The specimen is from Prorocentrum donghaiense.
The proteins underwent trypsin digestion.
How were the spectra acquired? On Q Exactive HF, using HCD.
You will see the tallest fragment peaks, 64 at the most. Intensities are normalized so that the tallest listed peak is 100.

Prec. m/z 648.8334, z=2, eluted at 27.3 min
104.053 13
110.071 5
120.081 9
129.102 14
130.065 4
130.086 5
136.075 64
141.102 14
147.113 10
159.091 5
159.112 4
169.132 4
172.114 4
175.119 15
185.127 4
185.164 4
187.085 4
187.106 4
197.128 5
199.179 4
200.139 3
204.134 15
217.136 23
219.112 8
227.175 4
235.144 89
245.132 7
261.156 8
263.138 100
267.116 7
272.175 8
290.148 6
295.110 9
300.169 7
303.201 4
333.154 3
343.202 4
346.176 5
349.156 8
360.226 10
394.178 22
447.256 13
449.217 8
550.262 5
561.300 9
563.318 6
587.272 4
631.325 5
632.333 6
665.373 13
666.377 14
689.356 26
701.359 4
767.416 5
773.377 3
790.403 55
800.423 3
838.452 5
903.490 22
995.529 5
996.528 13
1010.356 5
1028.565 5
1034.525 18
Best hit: VYMITGANSGVGK (prob. 0.99)
Molecular formula: C56H93N15O18S
Theoretical neutral mass: 1295.6544 Da
Precursor mass error: -1.6 ppm
Cleavages seen: 11 of 12
Source protein: DNA (cytosine-5-)-methyltransferase (PCOR1329_LOCUS37396, A0ABN9TB40)
Identified fragments: b2 at 263.14, a2 at 235.14, Imm-Y at 136.08, y9 at 790.40, y8 at 689.36, internal MI-CO at 217.14, y10 at 903.49, b3 at 394.18, y11 at 1034.53, y2 at 204.13, y1-H2O at 129.10, Imm-M at 104.05, y5 at 447.26, y4 at 360.23, y1 at 147.11, y6 at 561.30, internal YM at 295.11, internal YM-CO at 267.12, internal MI at 245.13, y7 at 632.33, y1-NH3 at 130.09, y2-NH3 at 187.11, y3 at 303.20, y9-NH3 at 773.38